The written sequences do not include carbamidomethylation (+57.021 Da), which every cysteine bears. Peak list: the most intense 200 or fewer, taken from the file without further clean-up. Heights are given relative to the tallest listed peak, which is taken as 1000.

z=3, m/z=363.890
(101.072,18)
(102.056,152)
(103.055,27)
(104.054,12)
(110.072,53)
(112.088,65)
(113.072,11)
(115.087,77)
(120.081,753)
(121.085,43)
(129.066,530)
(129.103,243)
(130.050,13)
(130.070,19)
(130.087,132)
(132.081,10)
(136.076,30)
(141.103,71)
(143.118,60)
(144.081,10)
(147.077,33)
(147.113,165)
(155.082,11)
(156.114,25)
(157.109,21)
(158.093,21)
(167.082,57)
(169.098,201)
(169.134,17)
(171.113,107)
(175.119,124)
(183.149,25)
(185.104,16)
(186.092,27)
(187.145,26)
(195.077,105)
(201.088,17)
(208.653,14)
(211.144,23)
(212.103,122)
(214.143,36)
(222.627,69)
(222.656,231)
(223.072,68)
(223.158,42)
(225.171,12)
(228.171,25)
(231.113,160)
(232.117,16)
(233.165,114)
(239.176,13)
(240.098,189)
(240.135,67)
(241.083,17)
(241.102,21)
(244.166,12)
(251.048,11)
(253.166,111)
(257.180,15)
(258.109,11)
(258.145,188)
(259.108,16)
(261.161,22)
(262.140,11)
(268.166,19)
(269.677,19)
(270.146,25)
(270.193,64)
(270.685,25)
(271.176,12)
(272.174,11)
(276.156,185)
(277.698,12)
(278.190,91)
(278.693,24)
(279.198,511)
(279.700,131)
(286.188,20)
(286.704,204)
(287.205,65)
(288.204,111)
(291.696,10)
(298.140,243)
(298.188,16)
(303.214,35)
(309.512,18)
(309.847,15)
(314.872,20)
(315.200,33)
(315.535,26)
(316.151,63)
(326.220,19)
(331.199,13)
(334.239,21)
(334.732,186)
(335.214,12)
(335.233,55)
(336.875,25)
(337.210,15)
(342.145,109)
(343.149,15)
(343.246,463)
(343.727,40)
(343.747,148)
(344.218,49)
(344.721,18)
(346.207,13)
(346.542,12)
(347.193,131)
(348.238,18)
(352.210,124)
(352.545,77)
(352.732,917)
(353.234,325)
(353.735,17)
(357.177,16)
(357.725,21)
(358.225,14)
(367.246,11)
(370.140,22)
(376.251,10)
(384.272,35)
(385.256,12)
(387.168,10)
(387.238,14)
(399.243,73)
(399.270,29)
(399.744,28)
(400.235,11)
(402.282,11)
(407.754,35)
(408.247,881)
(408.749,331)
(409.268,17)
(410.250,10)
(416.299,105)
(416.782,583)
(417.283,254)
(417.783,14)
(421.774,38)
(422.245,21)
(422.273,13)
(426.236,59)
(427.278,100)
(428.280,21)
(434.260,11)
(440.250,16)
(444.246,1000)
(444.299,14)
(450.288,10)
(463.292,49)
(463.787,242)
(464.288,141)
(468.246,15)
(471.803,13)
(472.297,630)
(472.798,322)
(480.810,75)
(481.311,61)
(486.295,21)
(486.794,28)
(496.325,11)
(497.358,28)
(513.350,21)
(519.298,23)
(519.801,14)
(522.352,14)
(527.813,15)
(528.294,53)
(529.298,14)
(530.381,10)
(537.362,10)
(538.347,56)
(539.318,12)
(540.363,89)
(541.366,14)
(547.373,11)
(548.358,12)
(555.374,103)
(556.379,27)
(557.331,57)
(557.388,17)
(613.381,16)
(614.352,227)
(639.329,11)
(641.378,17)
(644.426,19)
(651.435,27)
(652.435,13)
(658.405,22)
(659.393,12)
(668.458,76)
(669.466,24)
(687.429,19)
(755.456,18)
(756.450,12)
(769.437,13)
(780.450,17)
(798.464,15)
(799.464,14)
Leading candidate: EQFLRLRK
ID confidence: 0.99
Elemental formula: C49H84N16O12; Explained intensity: 33%; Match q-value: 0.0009; From protein: Sortilin (Sort1, Q6PHU5); Order taken from the database: none
Peak annotations:
- 101.072: immonium Q
- 102.056: a1
- 112.088: immonium R-NH3
- 120.081: immonium F
- 121.085: immonium F isotope
- 129.103: y1-H2O
- 130.087: y1-NH3
- 147.113: y1
- 208.653: y3++
- 240.098: b2-H2O
- 241.083: b2-NH3
- 241.102: b2-H2O isotope
- 258.109: b2
- 278.190: y4-NH3++
- 278.693: y4-NH3++ isotope
- 286.188: y2-NH3
- 286.704: y4++
- 287.205: y4++ isotope
- 303.214: y2
- 334.732: y5-NH3++
- 335.233: y5-NH3++ isotope
- 343.246: y5++
- 343.747: y5++ isotope
- 387.168: b3-H2O
- 399.270: y3-NH3
- 416.299: y3
- 416.782: y6++
- 417.283: y6++ isotope
- 417.783: y6++ 2nd isotope
- 472.297: y7-NH3++
- 472.798: y7-NH3++ isotope
- 480.810: y7++
- 481.311: y7++ isotope
- 555.374: y4-NH3
- 556.379: y4-NH3 isotope
- 668.458: y5-NH3
- 669.466: y5-NH3 isotope
- 769.437: b6-H2O
Probably mixed in: LGIPAEK, 2+, precursor 364.22. Ions: b2 171.113, y2 276.156, y3 347.193, y4 444.246, y5 557.331, y6 614.352

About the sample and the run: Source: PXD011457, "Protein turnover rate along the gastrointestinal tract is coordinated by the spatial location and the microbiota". In terms of species, the sample is from Mus musculus. Conditions of this sample: fraction: SAX fraction pH 11. Digested with trypsin. How were the ions fragmented? By HCD.